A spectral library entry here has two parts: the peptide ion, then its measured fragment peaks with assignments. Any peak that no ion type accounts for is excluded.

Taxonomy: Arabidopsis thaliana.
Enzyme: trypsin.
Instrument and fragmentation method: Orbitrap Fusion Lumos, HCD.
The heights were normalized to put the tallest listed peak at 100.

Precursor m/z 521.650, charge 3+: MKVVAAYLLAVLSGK
989.5840 = 8 b9; 876.5034 = 44 b8; 800.5259 = 15 y8; 763.4199 = 63 b7; 735.4219 = 6 a7; 687.4423 = 74 y7;
600.3560 = 24 b6; 574.3582 = 100 y6; 529.3186 = 6 b5; 503.3205 = 42 y5; 404.2515 = 38 y4; 382.2150 = 5 b7^2+;
344.2246 = 6 y7^2+; 341.2184 = 6 int. VVAA; 291.1672 = 42 y3; 284.1977 = 8 int. LAV; 227.1760 = 6 int. LL; 204.1346 = 12 y2;
199.1807 = 9 int. LL-CO; 185.1287 = 7 int. LA; 171.1131 = 5 int. VA; 157.1338 = 5 int. LA-CO; 147.1129 = 7 y1; 143.1181 = 5 int. VA-CO;
136.0758 = 34 imm Y
Confidence: 99%

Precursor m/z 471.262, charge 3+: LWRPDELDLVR
956.5049 = 11 y8; 797.3951 = 28 b6; 744.4250 = 6 y6; 668.3546 = 11 b5; 649.8480 = 100 y10^2+; 640.8424 = 9 y10-H2O^2+;
615.3826 = 9 y5; 556.8079 = 31 y9^2+; 555.2685 = 8 int. WRPD; 502.2994 = 39 y4; 387.2725 = 24 y3; 274.1882 = 8 y2;
272.1755 = 8 a2; 175.1193 = 30 y1; 159.0920 = 7 imm W
Confidence: 99%

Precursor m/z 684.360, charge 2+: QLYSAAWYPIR
1126.5684 = 100 y9; 963.5063 = 72 y8; 876.4752 = 40 y7; 805.4379 = 58 y6; 734.3994 = 52 y5; 675.3552 = 48 parent-H2O^2+;
548.3205 = 38 y4; 405.2143 = 12 b3; 388.1898 = 13 b3-NH3; 387.2041 = 10 b3-H2O; 385.2570 = 39 y3; 368.2299 = 50 y3-NH3;
242.1505 = 25 b2; 224.1397 = 31 b2-H2O; 214.1554 = 56 a2; 175.1190 = 21 y1; 136.0759 = 46 imm Y
Confidence: 99%